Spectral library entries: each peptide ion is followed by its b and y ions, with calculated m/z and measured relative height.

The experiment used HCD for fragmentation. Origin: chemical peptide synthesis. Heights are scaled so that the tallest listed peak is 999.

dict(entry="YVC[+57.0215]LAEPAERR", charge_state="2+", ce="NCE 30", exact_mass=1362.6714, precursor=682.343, peak_mz=np.array([175.119, 263.139, 314.680, 331.220, 414.720, 423.170, 471.262, 536.254, 551.277, 600.811, 607.291, 628.353, 736.333, 757.395, 828.432, 941.516, 1033.466, 1101.547, 1189.567]), RelativeIntensity=np.array([478, 283, 252, 534, 42, 629, 120, 129, 851, 205, 157, 999, 232, 171, 272, 159, 117, 198, 173]), label=["y1", "b2", "y5²⁺", "y2", "y7²⁺", "b3", "y8²⁺", "b4", "y9²⁺", "y10²⁺", "b5", "y5", "b6", "y6", "y7", "y8", "b9", "y9", "b10"])

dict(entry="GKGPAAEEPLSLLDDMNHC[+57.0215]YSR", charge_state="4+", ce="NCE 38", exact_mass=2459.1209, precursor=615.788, peak_mz=np.array([175.119, 186.124, 262.151, 361.656, 411.235, 418.677, 425.214, 482.272, 484.197, 541.711, 585.245, 599.224, 611.315, 655.766, 712.308, 722.304, 740.357, 747.378, 755.824, 812.366, 836.347, 860.893, 967.387, 1082.414, 1197.441, 1310.525]), RelativeIntensity=np.array([691, 309, 221, 128, 167, 141, 360, 416, 270, 473, 818, 897, 499, 992, 396, 815, 999, 177, 784, 178, 426, 194, 326, 467, 592, 408]), label=["y1", "b2", "y2", "y5²⁺", "b5", "y6²⁺", "y3", "b6", "y7²⁺", "y8²⁺", "y4", "y9²⁺", "b7", "y10²⁺", "y11²⁺", "y5", "b8", "b15²⁺", "y12²⁺", "y13²⁺", "y6", "y14²⁺", "y7", "y8", "y9", "y10"])

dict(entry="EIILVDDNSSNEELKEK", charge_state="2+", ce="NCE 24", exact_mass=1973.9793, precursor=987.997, peak_mz=np.array([147.113, 243.134, 276.155, 356.218, 404.250, 469.302, 517.334, 568.370, 646.377, 683.397, 704.315, 753.850, 798.424, 810.392, 866.934, 889.463, 914.944, 976.495, 999.499, 1063.527, 1177.570, 1292.596, 1407.623, 1506.692, 1619.776]), RelativeIntensity=np.array([84, 363, 245, 772, 199, 687, 252, 427, 58, 224, 72, 304, 215, 864, 999, 48, 65, 177, 55, 142, 410, 364, 794, 360, 72]), label=["y1", "b2", "y2", "b3", "y3", "b4", "y4", "b5", "y5", "b6", "y12²⁺", "y13²⁺", "b7", "y14²⁺", "y15²⁺", "y7", "b16²⁺", "y8", "b9", "y9", "y10", "y11", "y12", "y13", "y14"])

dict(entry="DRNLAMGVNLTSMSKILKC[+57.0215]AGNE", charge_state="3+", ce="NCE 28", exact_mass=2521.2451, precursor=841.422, peak_mz=np.array([148.060, 262.103, 379.684, 390.162, 429.219, 486.240, 499.262, 516.779, 542.782, 550.193, 570.299, 593.306, 625.815, 636.822, 669.331, 678.288, 701.340, 702.342, 719.855, 758.361, 776.397, 791.372, 833.419, 857.430, 866.448, 904.456, 922.990, 971.473, 987.037, 1012.502, 1032.551, 1084.557, 1102.571, 1119.583, 1185.604]), RelativeIntensity=np.array([788, 320, 139, 194, 361, 406, 205, 167, 693, 401, 437, 552, 164, 157, 350, 783, 527, 313, 364, 391, 215, 765, 646, 963, 909, 625, 662, 999, 295, 206, 363, 455, 304, 310, 185]), label=["y1", "y2", "b7²⁺", "y4", "b8²⁺", "b9²⁺", "b4", "y9²⁺", "b10²⁺", "y5", "b5", "b11²⁺", "y11²⁺", "b12²⁺", "y12²⁺", "y6", "b6", "b13²⁺", "y13²⁺", "b7", "y14²⁺", "y7", "y15²⁺", "b8", "b16²⁺", "y8", "b17²⁺", "b9", "b18²⁺", "y19²⁺", "y9", "b10", "b20²⁺", "y10", "b11"])

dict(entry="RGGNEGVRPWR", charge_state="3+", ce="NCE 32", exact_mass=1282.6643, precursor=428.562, peak_mz=np.array([175.119, 193.101, 214.130, 229.629, 257.622, 271.151, 286.133, 307.680, 335.667, 361.198, 385.194, 385.725, 413.718, 450.246, 458.251, 462.244, 507.267, 514.237, 535.778, 555.284, 564.289, 571.258, 614.352, 670.327, 713.421, 770.442, 923.481, 1070.549]), RelativeIntensity=np.array([482, 5, 15, 127, 167, 62, 69, 30, 7, 81, 452, 999, 258, 28, 894, 57, 27, 316, 123, 207, 962, 454, 27, 112, 4, 5, 4, 4]), label=["y1", "b4²⁺", "b2", "y3²⁺", "b5²⁺", "b3", "b6²⁺", "y4²⁺", "b7²⁺", "y2", "b4", "y6²⁺", "b8²⁺", "y7²⁺", "y3", "b9²⁺", "y8²⁺", "b5", "y9²⁺", "b10²⁺", "y10²⁺", "b6", "y4", "b7", "y5", "y6", "b9", "y9"])

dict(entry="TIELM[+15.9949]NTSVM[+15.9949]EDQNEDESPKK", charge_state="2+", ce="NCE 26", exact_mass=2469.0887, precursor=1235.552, peak_mz=np.array([215.139, 344.182, 372.261, 457.266, 459.293, 588.335, 604.301, 703.362, 718.344, 819.392, 946.448, 1005.492, 1007.422, 1063.964, 1074.506, 1128.486, 1189.533, 1396.597, 1465.611, 1564.680, 1651.712, 1752.759, 1866.802]), RelativeIntensity=np.array([309, 740, 999, 311, 920, 496, 272, 522, 198, 518, 633, 254, 447, 801, 510, 933, 619, 354, 851, 453, 771, 367, 430]), label=["b2", "b3", "y3", "b4", "y4", "y5", "b5", "y6", "b6", "b7", "y8", "b9", "y17²⁺", "y18²⁺", "y9", "y19²⁺", "y10", "b12", "y12", "y13", "y14", "y15", "y16"])

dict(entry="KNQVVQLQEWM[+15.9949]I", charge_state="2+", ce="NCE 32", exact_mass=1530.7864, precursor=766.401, peak_mz=np.array([132.102, 243.145, 279.137, 349.203, 371.204, 405.745, 465.217, 469.775, 470.272, 534.296, 569.341, 594.259, 627.336, 697.399, 700.853, 722.318, 810.483, 835.402, 938.542, 963.460, 1067.584, 1253.664]), RelativeIntensity=np.array([14, 101, 999, 20, 200, 35, 376, 39, 322, 123, 485, 16, 83, 307, 99, 60, 330, 48, 250, 22, 629, 164]), label=["y1", "b2", "y2", "b6²⁺", "b3", "b7²⁺", "y3", "b8²⁺", "b4", "b9²⁺", "b5", "y4", "b10²⁺", "b6", "b11²⁺", "y5", "b7", "y6", "b8", "y7", "b9", "b10"])

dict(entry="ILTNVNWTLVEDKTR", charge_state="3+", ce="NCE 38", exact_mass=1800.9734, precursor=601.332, peak_mz=np.array([175.119, 227.175, 276.167, 324.669, 328.223, 374.203, 404.262, 430.745, 442.266, 481.269, 519.289, 541.334, 574.309, 631.330, 648.331, 680.865, 737.886, 747.400, 763.914, 788.410, 841.457, 860.484, 961.531, 1147.611, 1261.654, 1360.722, 1474.765]), RelativeIntensity=np.array([254, 424, 147, 8, 29, 59, 755, 30, 20, 57, 409, 25, 71, 144, 745, 37, 17, 858, 8, 21, 10, 819, 999, 450, 497, 95, 16]), label=["y1", "b2", "y2", "y5²⁺", "b3", "y6²⁺", "y3", "y7²⁺", "b4", "y8²⁺", "y4", "b5", "y9²⁺", "y10²⁺", "y5", "y11²⁺", "y12²⁺", "y6", "b13²⁺", "y13²⁺", "b7", "y7", "y8", "y9", "y10", "y11", "y12"])

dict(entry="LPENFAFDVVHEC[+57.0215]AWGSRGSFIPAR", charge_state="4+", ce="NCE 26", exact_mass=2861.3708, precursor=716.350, peak_mz=np.array([175.119, 211.144, 340.187, 343.209, 454.230, 495.778, 524.288, 577.611, 601.298, 610.634, 617.328, 635.317, 643.656, 652.847, 672.335, 681.999, 699.838, 705.995, 731.022, 732.862, 747.415, 754.701, 797.383, 803.036, 803.723, 815.372, 819.404, 840.730, 841.738, 865.913, 873.081, 884.752, 896.760, 908.412, 915.447, 917.103, 934.430, 964.981, 1022.495, 1033.499, 1096.029, 1131.547, 1132.567, 1204.050, 1205.082, 1262.103]), RelativeIntensity=np.array([120, 354, 209, 50, 125, 21, 62, 675, 137, 127, 98, 171, 412, 116, 88, 243, 128, 23, 632, 468, 51, 999, 730, 29, 650, 33, 19, 43, 884, 847, 45, 883, 23, 31, 273, 535, 182, 104, 133, 71, 145, 105, 158, 16, 30, 19]), label=["y1", "b2", "b3", "y3", "b4", "y9²⁺", "y10²⁺", "y15³⁺", "b5", "y16³⁺", "y11²⁺", "b11²⁺", "y17³⁺", "y12²⁺", "b6", "y18³⁺", "b12²⁺", "b18³⁺", "y19³⁺", "y13²⁺", "y7", "y20³⁺", "y14²⁺", "b21³⁺", "y21³⁺", "b14²⁺", "b7", "b22³⁺", "y22³⁺", "y15²⁺", "b23³⁺", "y23³⁺", "b24³⁺", "b15²⁺", "y16²⁺", "y24³⁺", "b8", "y17²⁺", "y18²⁺", "b9", "y19²⁺", "y20²⁺", "b10", "b21²⁺", "y21²⁺", "y22²⁺"])

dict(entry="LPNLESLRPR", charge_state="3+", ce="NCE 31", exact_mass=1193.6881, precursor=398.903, peak_mz=np.array([175.119, 211.144, 271.182, 272.172, 314.698, 325.187, 379.219, 428.273, 435.761, 492.783, 541.309, 628.389, 757.432, 870.516, 984.559]), RelativeIntensity=np.array([37, 25, 4, 82, 126, 41, 90, 15, 302, 999, 852, 54, 62, 26, 17]), label=["y1", "b2", "y4²⁺", "y2", "y5²⁺", "b3", "y6²⁺", "y3", "y7²⁺", "y8²⁺", "y9²⁺", "y5", "y6", "y7", "y8"])

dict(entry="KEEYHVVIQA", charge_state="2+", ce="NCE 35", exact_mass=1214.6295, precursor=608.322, peak_mz=np.array([218.114, 258.145, 331.198, 344.158, 387.187, 393.693, 430.266, 443.227, 499.769, 550.251, 563.798, 666.393, 687.310, 786.378, 885.446, 998.531]), RelativeIntensity=np.array([476, 43, 135, 996, 52, 957, 13, 646, 128, 109, 42, 17, 999, 711, 553, 241]), label=["y2", "b2", "y3", "b5²⁺", "b3", "b6²⁺", "y4", "b7²⁺", "b8²⁺", "b4", "b9²⁺", "y6", "b5", "b6", "b7", "b8"])

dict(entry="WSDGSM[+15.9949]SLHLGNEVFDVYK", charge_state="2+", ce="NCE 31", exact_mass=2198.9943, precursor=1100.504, peak_mz=np.array([147.113, 310.176, 409.245, 524.271, 671.340, 896.386, 906.435, 963.949, 1017.409, 1070.515, 1183.599, 1320.658]), RelativeIntensity=np.array([149, 999, 217, 172, 357, 453, 407, 198, 148, 605, 410, 630]), label=["y1", "y2", "y3", "y4", "y5", "b16²⁺", "y16²⁺", "y17²⁺", "b9", "y9", "y10", "y11"])

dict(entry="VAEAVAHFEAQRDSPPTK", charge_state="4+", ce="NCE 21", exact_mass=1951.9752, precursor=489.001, peak_mz=np.array([147.113, 171.113, 300.155, 339.682, 371.193, 464.746, 470.261, 471.569, 475.569, 477.738, 495.248, 500.265, 528.271, 529.298, 551.950, 564.786, 594.964, 618.643, 638.320, 706.849, 742.368, 756.365, 791.902, 827.421]), RelativeIntensity=np.array([12, 202, 24, 6, 14, 5, 3, 11, 3, 3, 31, 11, 49, 13, 181, 9, 999, 983, 31, 34, 40, 4, 14, 14]), label=["y1", "b2", "b3", "b7²⁺", "b4", "y8²⁺", "b5", "y12³⁺", "b13³⁺", "b9²⁺", "y13³⁺", "y9²⁺", "y14³⁺", "y5", "y15³⁺", "y10²⁺", "y16³⁺", "y17³⁺", "y11²⁺", "y12²⁺", "y13²⁺", "b14²⁺", "y14²⁺", "y15²⁺"])

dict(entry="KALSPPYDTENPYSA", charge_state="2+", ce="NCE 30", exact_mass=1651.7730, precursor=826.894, peak_mz=np.array([177.087, 200.139, 313.223, 340.150, 400.255, 437.203, 487.253, 497.308, 551.246, 551.774, 594.361, 608.796, 657.322, 738.854, 757.424, 782.370, 872.451, 973.499, 1102.542, 1156.479, 1216.584, 1253.532, 1340.564, 1476.701]), RelativeIntensity=np.array([164, 24, 124, 68, 501, 571, 37, 92, 61, 59, 19, 207, 201, 45, 105, 37, 171, 94, 263, 17, 999, 183, 13, 16]), label=["y2", "b2", "b3", "y3", "b4", "y4", "b9²⁺", "b5", "y5", "b10²⁺", "b6", "b11²⁺", "b12²⁺", "b13²⁺", "b7", "b14²⁺", "b8", "b9", "b10", "y10", "b11", "y11", "y12", "b13"])